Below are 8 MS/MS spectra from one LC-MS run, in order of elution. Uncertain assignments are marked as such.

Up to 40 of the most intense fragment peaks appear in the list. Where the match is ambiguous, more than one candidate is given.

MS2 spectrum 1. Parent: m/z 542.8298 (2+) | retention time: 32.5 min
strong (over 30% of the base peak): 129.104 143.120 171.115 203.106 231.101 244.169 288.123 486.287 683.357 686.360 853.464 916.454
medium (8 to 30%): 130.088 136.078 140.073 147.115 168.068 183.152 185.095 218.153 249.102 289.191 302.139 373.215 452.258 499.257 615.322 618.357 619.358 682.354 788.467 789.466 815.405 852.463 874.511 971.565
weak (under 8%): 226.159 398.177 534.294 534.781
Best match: IPSVQDAVKK
Estimated confidence: probable, 90%
Error: +15.0 ppm | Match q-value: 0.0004 | From protein: Chaperone protein DnaK (dnaK, A0A1D2KP24) | Measured neutral mass: 1083.645 Da
Assigned peaks: 130.088: y1-NH3; 147.115: y1; 183.152: a2; 486.287: y9++; 874.511: y8; 971.565: y9

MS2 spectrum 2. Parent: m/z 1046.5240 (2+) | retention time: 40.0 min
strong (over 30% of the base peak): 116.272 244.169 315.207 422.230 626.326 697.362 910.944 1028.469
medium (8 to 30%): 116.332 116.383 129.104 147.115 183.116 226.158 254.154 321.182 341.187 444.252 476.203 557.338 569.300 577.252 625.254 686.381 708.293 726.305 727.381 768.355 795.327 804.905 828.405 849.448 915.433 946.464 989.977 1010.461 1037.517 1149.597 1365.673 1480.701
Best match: ISAPDKDSESNVYEIEAPK
Estimated confidence: confident, 99%
Error: +15.6 ppm | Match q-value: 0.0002 | Measured neutral mass: 2091.033 Da
Assigned peaks: 129.104: y1-H2O; 147.115: y1; 183.116: b2-H2O; 226.158: y2-H2O; 244.169: y2; 254.154: b3-H2O; 315.207: y3; 341.187: int PDK; 444.252: y4; 557.338: y5; 686.381: y6; 768.355: b14++; 804.905: y14++; 849.448: y7; 910.944: y16++; 946.464: y17++; 989.977: y18++; 1037.517: precursor-H2O++; 1149.597: y10; 1365.673: y12; 1480.701: y13

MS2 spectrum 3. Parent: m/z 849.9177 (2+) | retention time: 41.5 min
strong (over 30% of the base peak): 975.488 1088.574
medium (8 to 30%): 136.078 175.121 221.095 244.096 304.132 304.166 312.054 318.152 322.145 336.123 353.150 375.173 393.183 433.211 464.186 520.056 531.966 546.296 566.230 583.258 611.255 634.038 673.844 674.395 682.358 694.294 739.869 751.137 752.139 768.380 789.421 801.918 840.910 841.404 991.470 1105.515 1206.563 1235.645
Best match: YGDQFIGEDKLEER
Estimated confidence: confident, 99%
Error: +18.3 ppm | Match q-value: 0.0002 | From protein: Arginine--tRNA ligase (argS, A0A2X0RJB0) | Measured neutral mass: 1697.821 Da
Assigned peaks: 136.078: immonium Y; 175.121: y1; 221.095: b2; 244.096: int DQ; 304.166: y2; 336.123: b3; 433.211: y3; 464.186: b4; 546.296: y4; 583.258: a5; 611.255: b5; 673.844: y11-NH3++; 674.395: y5; 682.358: y11++; 739.869: y12++; 768.380: y13++; 789.421: y6; 840.910: precursor-H2O++; 841.404: precursor-NH3++; 975.488: y8; 1088.574: y9; 1235.645: y10

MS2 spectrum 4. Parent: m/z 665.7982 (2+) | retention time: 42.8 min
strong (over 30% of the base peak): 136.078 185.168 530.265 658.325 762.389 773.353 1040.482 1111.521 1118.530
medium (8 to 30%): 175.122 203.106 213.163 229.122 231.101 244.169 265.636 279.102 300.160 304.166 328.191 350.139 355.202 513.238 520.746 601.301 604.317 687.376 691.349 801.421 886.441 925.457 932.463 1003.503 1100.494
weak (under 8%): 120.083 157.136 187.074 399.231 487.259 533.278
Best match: TEFDC(+57.02)VMTEAK
Estimated confidence: possible, 60%
Measured neutral mass: 1329.582 Da
Assigned peaks: 120.083: immonium F; 203.106: a2; 231.101: b2; 1100.494: y9

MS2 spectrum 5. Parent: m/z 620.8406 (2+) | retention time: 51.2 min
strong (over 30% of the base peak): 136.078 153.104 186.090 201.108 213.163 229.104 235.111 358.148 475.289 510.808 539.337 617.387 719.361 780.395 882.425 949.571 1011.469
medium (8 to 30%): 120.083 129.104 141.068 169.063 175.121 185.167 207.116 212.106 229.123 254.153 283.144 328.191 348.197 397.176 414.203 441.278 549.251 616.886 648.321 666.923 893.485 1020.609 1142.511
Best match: YALLFDGSQVK
Estimated confidence: probable, 90%
Error: +13.5 ppm | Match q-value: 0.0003 | From protein: Cellobiose phosphorylase (CNY62_02920, A0A291KDV8) | Measured neutral mass: 1239.667 Da
Assigned peaks: 120.083: immonium F; 136.078: immonium Y; 207.116: a2; 235.111: b2; 348.197: b3; 780.395: b7; 893.485: y8

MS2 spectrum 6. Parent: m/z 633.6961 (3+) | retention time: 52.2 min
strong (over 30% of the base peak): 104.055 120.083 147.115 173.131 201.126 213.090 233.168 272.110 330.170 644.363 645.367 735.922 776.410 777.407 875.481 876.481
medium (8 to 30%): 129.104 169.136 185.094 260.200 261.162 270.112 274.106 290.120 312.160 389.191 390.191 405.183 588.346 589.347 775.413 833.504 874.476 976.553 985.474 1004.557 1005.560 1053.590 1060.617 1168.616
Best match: SLEVPVDVSDVSGNIIKK
Estimated confidence: probable, 90%
Error: +16.0 ppm | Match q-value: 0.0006 | Measured neutral mass: 1898.066 Da
Assigned peaks: 129.104: y1-H2O; 147.115: y1; 173.131: a2; 201.126: b2; 312.160: b3-H2O; 330.170: b3; 735.922: y14++; 1060.617: y10

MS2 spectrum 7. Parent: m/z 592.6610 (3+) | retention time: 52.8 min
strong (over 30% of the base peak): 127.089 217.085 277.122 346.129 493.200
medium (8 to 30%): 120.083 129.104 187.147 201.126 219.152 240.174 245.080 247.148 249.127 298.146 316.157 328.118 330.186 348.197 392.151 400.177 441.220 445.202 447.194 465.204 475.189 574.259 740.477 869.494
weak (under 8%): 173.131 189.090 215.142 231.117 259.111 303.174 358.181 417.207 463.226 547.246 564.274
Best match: M(+15.99)GADLQFEKPILELR
Estimated confidence: possible, 60%
Measured neutral mass: 1774.961 Da
Assigned peaks: 120.083: immonium F; 740.477: y6

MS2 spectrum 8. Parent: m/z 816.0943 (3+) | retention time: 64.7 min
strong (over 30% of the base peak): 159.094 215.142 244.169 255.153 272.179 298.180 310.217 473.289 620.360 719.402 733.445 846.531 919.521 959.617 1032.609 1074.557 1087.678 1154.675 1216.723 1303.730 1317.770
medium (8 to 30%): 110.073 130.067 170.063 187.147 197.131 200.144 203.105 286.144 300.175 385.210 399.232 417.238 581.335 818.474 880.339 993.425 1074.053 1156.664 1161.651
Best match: WLDEYFMGHIPTMGQLVLAPK
Estimated confidence: possible, 60%
Measured neutral mass: 2445.261 Da
Assigned peaks: 110.073: immonium H; 159.094: immonium W; 244.169: y2; 272.179: a2; 298.180: y3-NH3; 300.175: b2; 1074.053: y19++; 1074.557: y19++ M+1; 1154.675: y11

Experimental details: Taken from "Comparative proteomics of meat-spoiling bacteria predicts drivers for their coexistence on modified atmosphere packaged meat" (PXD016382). Conditions of this sample: material: bacterial cells; medium: meat simulation medium; time: exponential growth phase. Proteolytic enzyme: trypsin. The instrument in this experiment was Q Exactive HF-X; ions were fragmented by HCD.